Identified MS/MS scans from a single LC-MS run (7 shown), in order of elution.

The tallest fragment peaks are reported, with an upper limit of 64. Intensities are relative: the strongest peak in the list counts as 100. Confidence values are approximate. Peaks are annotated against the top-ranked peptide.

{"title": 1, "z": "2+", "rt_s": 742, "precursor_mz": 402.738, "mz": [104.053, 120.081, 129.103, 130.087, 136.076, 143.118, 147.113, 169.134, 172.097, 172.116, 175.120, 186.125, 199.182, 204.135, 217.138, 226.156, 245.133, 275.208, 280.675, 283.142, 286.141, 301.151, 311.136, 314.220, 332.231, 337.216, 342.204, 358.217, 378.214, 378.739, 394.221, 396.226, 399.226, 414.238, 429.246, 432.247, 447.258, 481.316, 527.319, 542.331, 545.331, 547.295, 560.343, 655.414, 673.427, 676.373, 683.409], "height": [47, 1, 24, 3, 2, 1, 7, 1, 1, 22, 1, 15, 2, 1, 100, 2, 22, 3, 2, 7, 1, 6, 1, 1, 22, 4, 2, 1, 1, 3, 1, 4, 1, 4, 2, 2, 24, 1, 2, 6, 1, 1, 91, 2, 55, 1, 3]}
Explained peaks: 104.053 is imm(M); 129.103 is y1-H2O; 130.087 is y1-NH3; 147.113 is y1; 186.125 is internal GK; 217.138 is a2; 245.133 is b2; 275.208 is y2; 280.675 is y5++; 286.141 is internal LDG; 301.151 is internal DGK; 314.220 is y3-H2O; 332.231 is y3; 337.216 is y6++; 342.204 is internal LLD; 358.217 is b3; 394.221 is prec-NH3++; 399.226 is internal LLDG; 414.238 is internal LDGK; 429.246 is y4-H2O; 447.258 is y4; 542.331 is y5-H2O; 560.343 is y5; 655.414 is y6-H2O; 673.427 is y6
Ranked matches:
1. MLLDGKK 99%
Share of listed intensity explained: 88%

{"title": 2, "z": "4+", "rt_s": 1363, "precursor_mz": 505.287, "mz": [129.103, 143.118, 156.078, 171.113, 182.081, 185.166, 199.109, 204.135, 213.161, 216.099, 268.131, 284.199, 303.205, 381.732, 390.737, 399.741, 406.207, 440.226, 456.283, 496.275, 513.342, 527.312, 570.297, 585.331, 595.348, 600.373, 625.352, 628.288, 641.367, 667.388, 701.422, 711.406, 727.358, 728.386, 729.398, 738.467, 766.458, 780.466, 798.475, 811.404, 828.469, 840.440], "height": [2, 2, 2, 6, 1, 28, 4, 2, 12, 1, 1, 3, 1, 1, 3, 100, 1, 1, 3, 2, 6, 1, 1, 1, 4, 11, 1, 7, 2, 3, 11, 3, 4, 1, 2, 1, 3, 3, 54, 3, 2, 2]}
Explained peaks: 406.207 is y7++; 570.297 is y10++; 595.348 is b12-H2O++; 625.352 is y5; 667.388 is b7; 738.467 is a8; 766.458 is b8; 811.404 is y7
Ranked matches:
1. LARPTGAVITNIGEAHIER 90%
Share of listed intensity explained: 6%
Another precursor seems to contribute: VLPTSPLVGK (2+, m/z 505.82): 204.135 is y2; 213.161 is b2; 303.205 is y3; 513.342 is y5; 600.373 is y6; 701.422 is y7; 798.475 is y8

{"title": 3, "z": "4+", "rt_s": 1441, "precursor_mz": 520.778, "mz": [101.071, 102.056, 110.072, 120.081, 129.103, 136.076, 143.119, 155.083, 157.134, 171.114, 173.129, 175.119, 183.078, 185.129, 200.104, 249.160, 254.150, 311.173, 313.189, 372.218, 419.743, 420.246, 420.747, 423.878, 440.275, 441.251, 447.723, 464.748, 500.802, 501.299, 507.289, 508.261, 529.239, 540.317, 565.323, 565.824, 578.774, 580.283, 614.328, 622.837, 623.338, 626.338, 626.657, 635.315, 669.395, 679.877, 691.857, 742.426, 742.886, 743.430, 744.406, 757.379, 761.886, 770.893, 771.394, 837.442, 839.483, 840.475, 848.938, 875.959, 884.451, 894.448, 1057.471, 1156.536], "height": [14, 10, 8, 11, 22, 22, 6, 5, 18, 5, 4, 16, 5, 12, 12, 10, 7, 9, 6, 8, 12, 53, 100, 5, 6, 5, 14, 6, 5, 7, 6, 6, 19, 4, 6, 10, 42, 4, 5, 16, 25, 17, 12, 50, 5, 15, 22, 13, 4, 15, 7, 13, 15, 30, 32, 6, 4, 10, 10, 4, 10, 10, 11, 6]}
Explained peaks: 101.071 is imm(Q); 102.056 is imm(E); 110.072 is imm(H); 157.134 is a2; 175.119 is y1; 185.129 is b2; 313.189 is b3; 423.878 is y10+++; 440.275 is y3; 441.251 is b5; 529.239 is y8++; 540.317 is b6; 578.774 is y9++; 626.338 is y5; 635.315 is y10++; 691.857 is y11++; 761.886 is y13-H2O++; 770.893 is y13++; 771.394 is y13++ iso1; 848.938 is y15++; 875.959 is b17-H2O++; 884.451 is y16++; 1057.471 is y8; 1156.536 is y9
Ranked matches:
1. LAQAGVGTLLVM[Oxidation]HM[Oxidation]GEKHR 98%
Share of listed intensity explained: 42%

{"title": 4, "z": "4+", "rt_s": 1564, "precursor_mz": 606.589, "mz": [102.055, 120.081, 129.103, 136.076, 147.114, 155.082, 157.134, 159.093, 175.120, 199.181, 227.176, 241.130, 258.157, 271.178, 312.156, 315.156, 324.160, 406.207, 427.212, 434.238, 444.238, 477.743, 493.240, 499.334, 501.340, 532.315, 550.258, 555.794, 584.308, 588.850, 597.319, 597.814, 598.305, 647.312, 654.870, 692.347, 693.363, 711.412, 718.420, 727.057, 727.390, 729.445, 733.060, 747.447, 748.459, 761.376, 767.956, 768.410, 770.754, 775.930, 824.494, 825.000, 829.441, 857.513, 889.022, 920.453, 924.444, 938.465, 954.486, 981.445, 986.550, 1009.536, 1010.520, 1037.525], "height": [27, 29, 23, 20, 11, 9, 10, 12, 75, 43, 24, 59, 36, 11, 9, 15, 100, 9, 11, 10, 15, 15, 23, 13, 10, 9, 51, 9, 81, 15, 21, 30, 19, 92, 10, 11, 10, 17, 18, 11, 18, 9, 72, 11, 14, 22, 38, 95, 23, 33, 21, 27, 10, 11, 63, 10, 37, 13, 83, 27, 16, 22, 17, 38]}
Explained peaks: 102.055 is imm(E); 155.082 is internal GP; 175.120 is y1; 199.181 is a2; 227.176 is b2; 315.156 is y7-H2O++; 324.160 is y7++; 406.207 is y4; 493.240 is y5; 550.258 is y6; 588.850 is b12-NH3++; 647.312 is y7; 718.420 is b14++; 733.060 is y22+++; 767.956 is b15++; 770.754 is y23+++; 824.494 is b16++; 825.000 is b16++ iso1; 829.441 is y16++; 889.022 is b17++
Ranked matches:
1. ILTGGPVKVGDRIEVLEPGSSSGR 90%
Share of listed intensity explained: 43%

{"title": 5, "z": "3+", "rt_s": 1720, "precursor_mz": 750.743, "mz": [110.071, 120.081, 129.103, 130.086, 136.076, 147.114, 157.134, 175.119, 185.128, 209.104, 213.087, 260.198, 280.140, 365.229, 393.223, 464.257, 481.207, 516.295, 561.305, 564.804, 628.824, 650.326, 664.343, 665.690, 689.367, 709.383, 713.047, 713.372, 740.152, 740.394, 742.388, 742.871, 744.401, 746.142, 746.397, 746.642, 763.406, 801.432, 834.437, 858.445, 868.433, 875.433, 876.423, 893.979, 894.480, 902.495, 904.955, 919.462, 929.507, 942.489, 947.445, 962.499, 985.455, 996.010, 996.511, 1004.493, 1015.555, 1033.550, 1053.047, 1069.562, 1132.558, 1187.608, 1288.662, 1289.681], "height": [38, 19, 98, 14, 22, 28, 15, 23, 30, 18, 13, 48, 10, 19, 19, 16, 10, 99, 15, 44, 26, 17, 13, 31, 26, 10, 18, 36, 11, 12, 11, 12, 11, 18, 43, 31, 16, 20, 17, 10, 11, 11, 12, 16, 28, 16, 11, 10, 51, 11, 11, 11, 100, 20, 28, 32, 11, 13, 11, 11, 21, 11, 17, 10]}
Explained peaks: 110.071 is imm(H); 129.103 is y1-H2O; 130.086 is y1-NH3; 147.114 is y1; 157.134 is a2; 185.128 is b2; 260.198 is y2; 280.140 is internal AAH; 365.229 is a4; 393.223 is b4; 464.257 is b5; 561.305 is y4; 650.326 is b7; 665.690 is y18+++; 689.367 is y19+++; 713.047 is y20+++; 744.401 is y13++; 763.406 is b8; 834.437 is b9; 858.445 is y15++; 876.423 is y6; 893.979 is y16++; 894.480 is y16++ iso1; 929.507 is y17++; 947.445 is y7; 996.010 is b19++; 996.511 is b19++ iso1; 1004.493 is y8; 1033.550 is y19++; 1132.558 is y9; 1288.662 is y11
Ranked matches:
1. IAAHAADIAKGVKGAWEWDLK 99%
Share of listed intensity explained: 51%

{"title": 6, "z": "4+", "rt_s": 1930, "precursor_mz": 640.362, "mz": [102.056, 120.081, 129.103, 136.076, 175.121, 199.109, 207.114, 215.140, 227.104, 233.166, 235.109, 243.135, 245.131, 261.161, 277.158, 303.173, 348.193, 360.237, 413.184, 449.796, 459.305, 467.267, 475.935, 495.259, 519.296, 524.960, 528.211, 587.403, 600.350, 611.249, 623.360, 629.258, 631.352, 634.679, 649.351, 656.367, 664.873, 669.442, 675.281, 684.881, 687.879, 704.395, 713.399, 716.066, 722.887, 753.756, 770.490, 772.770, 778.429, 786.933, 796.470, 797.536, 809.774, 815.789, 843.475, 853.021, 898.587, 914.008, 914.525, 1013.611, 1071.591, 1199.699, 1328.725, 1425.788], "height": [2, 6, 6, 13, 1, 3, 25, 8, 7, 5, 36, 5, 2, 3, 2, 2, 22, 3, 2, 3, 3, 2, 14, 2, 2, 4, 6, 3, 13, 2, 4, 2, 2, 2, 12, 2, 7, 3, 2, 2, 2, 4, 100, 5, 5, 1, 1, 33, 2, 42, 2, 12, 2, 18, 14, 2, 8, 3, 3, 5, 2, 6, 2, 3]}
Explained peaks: 102.056 is imm(E); 136.076 is imm(Y); 175.121 is y1; 215.140 is a2; 243.135 is b2; 623.360 is y11++; 687.879 is y12++; 716.066 is y18+++; 753.756 is y19+++; 772.770 is y20+++; 815.789 is y21+++; 914.008 is y16++
Ranked matches:
1. IEGIYRPILEENGYRTLGVIPR 90%
Share of listed intensity explained: 18%
Another precursor seems to contribute: AYLFPEWDTPIKVGRK (3+, m/z 640.69): 235.109 is b2; 348.193 is b3; 360.237 is y3; 459.305 is y4; 495.259 is b4; 587.403 is y5; 797.536 is y7; 898.587 is y8; 1013.611 is y9; 1199.699 is y10; 1425.788 is y12

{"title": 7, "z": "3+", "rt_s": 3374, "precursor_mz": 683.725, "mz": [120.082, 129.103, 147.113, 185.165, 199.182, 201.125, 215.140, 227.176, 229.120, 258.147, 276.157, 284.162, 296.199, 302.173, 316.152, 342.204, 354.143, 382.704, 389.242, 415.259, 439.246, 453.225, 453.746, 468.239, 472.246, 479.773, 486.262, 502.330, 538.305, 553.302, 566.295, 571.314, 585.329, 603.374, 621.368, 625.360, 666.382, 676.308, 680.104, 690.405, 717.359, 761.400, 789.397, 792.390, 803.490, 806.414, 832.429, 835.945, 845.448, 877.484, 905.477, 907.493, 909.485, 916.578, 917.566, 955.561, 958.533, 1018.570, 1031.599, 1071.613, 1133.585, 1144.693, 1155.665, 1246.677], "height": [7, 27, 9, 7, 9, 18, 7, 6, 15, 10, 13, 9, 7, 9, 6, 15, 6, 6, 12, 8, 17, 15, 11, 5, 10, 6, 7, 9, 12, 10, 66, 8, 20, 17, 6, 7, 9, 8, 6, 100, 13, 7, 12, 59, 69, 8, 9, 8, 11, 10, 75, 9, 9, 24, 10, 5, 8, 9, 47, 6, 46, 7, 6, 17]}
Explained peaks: 129.103 is y1-H2O; 147.113 is y1; 199.182 is internal II-CO; 201.125 is internal IS; 215.140 is internal TL; 227.176 is internal II; 229.120 is internal ID; 258.147 is y2-H2O; 276.157 is y2; 284.162 is internal IST-H2O; 302.173 is internal IST; 316.152 is b3; 342.204 is internal IID; 354.143 is internal SEH; 389.242 is y3; 415.259 is internal LIST; 502.330 is y4; 538.305 is a5; 566.295 is b5; 603.374 is y5; 690.405 is y6; 792.390 is b7; 803.490 is y7; 877.484 is a8; 905.477 is b8; 916.578 is y8; 1018.570 is b9; 1031.599 is y9; 1133.585 is b10; 1144.693 is y10; 1246.677 is b11
Ranked matches:
1. VSEHLPEIIDLISTLIEK 98%
Share of listed intensity explained: 72%
Another precursor seems to contribute: RPDGSYIKFDENAAVIIKDDKSPR (4+, m/z 684.36): 676.308 is b6; 717.359 is y6; 789.397 is b7; 845.448 is y7; 958.533 is y8

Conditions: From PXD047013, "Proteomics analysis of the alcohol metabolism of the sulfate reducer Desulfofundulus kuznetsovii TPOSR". The material is from Desulfofundulus sp. TPOSR. Conditions of this sample: strain: TPOSR (DSM 110707); genome: GCF_011393055.1; material: cells; treatment: lactate (20 mM) as electron donor; time: mid-exponential phase. The protein sample was treated with trypsin for digestion. The instrument was Orbitrap Exploris 480, and the fragmentation method was HCD.